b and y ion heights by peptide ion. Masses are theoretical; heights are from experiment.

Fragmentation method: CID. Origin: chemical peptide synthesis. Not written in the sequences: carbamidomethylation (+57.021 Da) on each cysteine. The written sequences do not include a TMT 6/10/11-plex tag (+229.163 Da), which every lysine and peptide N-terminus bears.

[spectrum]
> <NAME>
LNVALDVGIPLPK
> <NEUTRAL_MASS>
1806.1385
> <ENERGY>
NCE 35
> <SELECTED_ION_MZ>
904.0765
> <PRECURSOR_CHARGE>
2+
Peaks
343.254; 4 [b1]
376.276; 7 [y1]
457.297; 10 [b2]
473.328; 96 [y2]
556.366; 14 [b3]
586.413; 2 [y3]
627.403; 19 [b4]
683.465; 100 [y4]
740.487; 17 [b5]
796.549; 7 [y5]
853.571; 24 [y6]
855.514; 70 [b6]
952.639; 30 [y7]
954.582; 35 [b7]
1011.604; 49 [b8]
1067.666; 12 [y8]
1124.688; 87 [b9]
1180.750; 8 [y9]
1221.740; 3 [b10]
1251.787; 10 [y10]
1334.824; 22 [b11]
1350.856; 2 [y11]
1464.899; 4 [y12]

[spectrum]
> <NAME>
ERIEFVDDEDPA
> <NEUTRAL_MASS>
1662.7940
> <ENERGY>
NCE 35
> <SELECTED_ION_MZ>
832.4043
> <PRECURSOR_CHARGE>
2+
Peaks
502.292; 2 [b6++]
559.806; 14 [b7++]
617.319; 20 [b8++]
681.841; 2 [b9++]
739.354; 100 [b10++]
757.441; 3 [b4]
787.880; 2 [b11++]
1003.577; 1 [b6]
1477.701; 3 [b10]

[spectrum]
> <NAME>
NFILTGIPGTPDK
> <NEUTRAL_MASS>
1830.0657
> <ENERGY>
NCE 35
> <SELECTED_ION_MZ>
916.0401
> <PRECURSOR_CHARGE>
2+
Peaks
344.213; 3 [b1]
376.276; 19 [y1]
491.282; 11 [b2]
588.355; 17 [y3]
604.366; 17 [b3]
689.403; 3 [y4]
717.450; 16 [b4]
746.425; 3 [y5]
818.497; 13 [b5]
843.477; 100 [y6]
875.519; 28 [b6]
956.561; 4 [y7]
988.603; 73 [b7]
1013.583; 11 [y8]
1114.631; 12 [y9]
1227.715; 9 [y10]
1243.725; 7 [b10]
1340.778; 3 [b11]
1455.804; 7 [b12]
1487.867; 2 [y12]

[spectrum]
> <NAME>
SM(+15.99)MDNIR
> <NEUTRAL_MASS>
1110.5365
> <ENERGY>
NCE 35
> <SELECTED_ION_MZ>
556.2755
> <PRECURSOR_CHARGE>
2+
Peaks
175.119; 9 [y1]
288.203; 10 [y2]
317.202; 4 [b1]
402.246; 100 [y3]
464.238; 6 [b2]
517.273; 4 [y4]
595.278; 3 [b3]
648.313; 4 [y5]
710.305; 70 [b4]
795.349; 3 [y6]
824.348; 13 [b5]
937.432; 15 [b6]

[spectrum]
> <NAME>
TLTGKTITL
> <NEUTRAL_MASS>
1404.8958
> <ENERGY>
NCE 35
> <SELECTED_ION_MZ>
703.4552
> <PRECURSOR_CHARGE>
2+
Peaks
331.218; 16 [b1]
444.302; 15 [b2]
480.318; 25 [b5++]
530.842; 75 [b6++]
545.350; 13 [b3]
587.384; 96 [b7++]
602.371; 4 [b4]
637.908; 100 [b8++]
804.539; 5 [y5]
861.561; 23 [y6]
959.629; 2 [b5]
962.608; 27 [y7]
1060.677; 1 [b6]
1075.692; 22 [y8]

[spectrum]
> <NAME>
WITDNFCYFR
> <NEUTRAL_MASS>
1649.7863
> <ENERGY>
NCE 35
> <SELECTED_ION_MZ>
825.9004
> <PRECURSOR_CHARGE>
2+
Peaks
322.187; 1 [y2]
416.250; 27 [b1]
485.251; 3 [y3]
529.334; 18 [b2]
630.381; 8 [b3]
645.281; 4 [y4]
745.408; 76 [b4]
792.350; 5 [y5]
859.451; 11 [b5]
906.393; 100 [y6]
1006.520; 10 [b6]
1021.420; 10 [y7]
1122.467; 35 [y8]
1166.550; 12 [b7]
1235.551; 35 [y9]
1329.614; 8 [b8]
1476.682; 8 [b9]

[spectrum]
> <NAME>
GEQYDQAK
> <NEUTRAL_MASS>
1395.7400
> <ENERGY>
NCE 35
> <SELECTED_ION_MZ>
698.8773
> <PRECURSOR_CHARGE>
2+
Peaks
287.192; 4 [b1]
376.276; 21 [y1]
416.234; 17 [b2]
447.313; 11 [y2]
491.264; 2 [y6++]
544.293; 13 [b3]
575.371; 71 [y3]
707.356; 4 [b4]
822.383; 100 [b5]
853.462; 16 [y5]
950.442; 12 [b6]
981.520; 10 [y6]
1021.479; 17 [b7]
1110.563; 2 [y7]

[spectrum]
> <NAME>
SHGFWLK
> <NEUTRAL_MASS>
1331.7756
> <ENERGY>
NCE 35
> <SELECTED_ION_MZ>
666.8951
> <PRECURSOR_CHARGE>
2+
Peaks
317.202; 33 [b1]
329.679; 2 [b4++]
376.276; 82 [y1]
454.261; 36 [b2]
479.261; 2 [b6++]
489.360; 59 [y2]
508.798; 29 [y6++]
511.283; 29 [b3]
675.439; 58 [y3]
822.508; 36 [y4]
844.430; 43 [b5]
879.529; 100 [y5]
957.514; 47 [b6]
1016.588; 52 [y6]

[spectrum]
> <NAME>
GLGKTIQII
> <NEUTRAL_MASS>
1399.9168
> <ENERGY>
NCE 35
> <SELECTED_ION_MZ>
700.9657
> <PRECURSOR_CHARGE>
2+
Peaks
287.192; 2 [b1]
400.276; 3 [b2]
407.781; 2 [b4++]
457.297; 2 [b3]
458.305; 8 [b5++]
501.331; 7 [y7++]
514.847; 21 [b6++]
578.876; 100 [b7++]
635.418; 69 [b8++]
814.555; 2 [b4]
915.603; 2 [b5]
1001.656; 5 [y7]
1028.687; 5 [b6]
1114.740; 1 [y8]
1156.745; 1 [b7]

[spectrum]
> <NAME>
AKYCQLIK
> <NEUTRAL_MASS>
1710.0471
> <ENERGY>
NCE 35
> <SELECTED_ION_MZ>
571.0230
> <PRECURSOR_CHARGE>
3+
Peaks
301.207; 6 [b1]
329.736; 12 [b2++]
376.276; 51 [y1]
411.268; 14 [b3++]
445.770; 6 [y5++]
489.360; 57 [y2]
491.283; 39 [b4++]
555.312; 86 [b5++]
602.444; 29 [y3]
611.855; 100 [b6++]
658.465; 4 [b2]
668.397; 51 [b7++]
705.931; 16 [y7++]
730.502; 12 [y4]
821.529; 2 [b3]
890.533; 8 [y5]
1053.596; 4 [y6]
1109.618; 2 [b5]
1222.702; 2 [b6]
1335.786; 2 [b7]

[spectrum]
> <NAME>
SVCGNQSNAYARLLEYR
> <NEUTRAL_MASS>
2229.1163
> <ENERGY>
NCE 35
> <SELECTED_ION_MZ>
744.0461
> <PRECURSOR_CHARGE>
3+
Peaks
317.202; 2 [b1]
338.182; 25 [y2]
416.271; 3 [b2]
467.225; 1 [y3]
576.301; 4 [b3]
577.819; 1 [y9++]
580.309; 2 [y4]
633.323; 3 [b4]
634.841; 2 [y10++]
678.357; 2 [y11++]
693.393; 5 [y5]
747.366; 2 [b5]
769.373; 6 [b12++]
825.915; 5 [b13++]
827.918; 3 [y14++]
849.494; 1 [y6]
875.424; 3 [b6]
882.457; 8 [b14++]
907.934; 3 [y15++]
946.978; 100 [b15++]
957.468; 5 [y16++]
962.456; 1 [b7]
1028.510; 10 [b16++]
1076.499; 2 [b8]
1147.536; 2 [b9]

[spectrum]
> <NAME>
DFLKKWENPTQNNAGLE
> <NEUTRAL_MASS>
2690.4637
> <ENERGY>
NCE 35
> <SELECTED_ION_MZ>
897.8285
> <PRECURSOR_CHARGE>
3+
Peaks
345.197; 21 [b1]
660.436; 29 [b5++]
753.476; 29 [b6++]
817.997; 93 [b7++]
865.439; 36 [y13++]
875.019; 93 [b8++]
923.545; 14 [b9++]
943.448; 21 [y9]
974.069; 29 [b10++]
1038.098; 57 [b11++]
1044.068; 7 [y14++]
1057.491; 14 [y10]
1095.120; 36 [b12++]
1100.610; 7 [y15++]
1152.141; 64 [b13++]
1174.144; 50 [y16++]
1187.660; 29 [b14++]
1216.171; 100 [b15++]

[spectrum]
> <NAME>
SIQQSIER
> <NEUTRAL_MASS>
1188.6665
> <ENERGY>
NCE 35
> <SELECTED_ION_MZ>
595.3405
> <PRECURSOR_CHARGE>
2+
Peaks
175.119; 17 [y1]
304.162; 5 [y2]
317.202; 26 [b1]
380.701; 2 [y6++]
417.246; 5 [y3]
430.286; 27 [b2]
437.243; 7 [y7++]
504.278; 19 [y4]
558.345; 47 [b3]
632.336; 15 [y5]
686.403; 33 [b4]
760.395; 27 [y6]
773.435; 42 [b5]
873.479; 29 [y7]
886.520; 43 [b6]
1015.562; 100 [b7]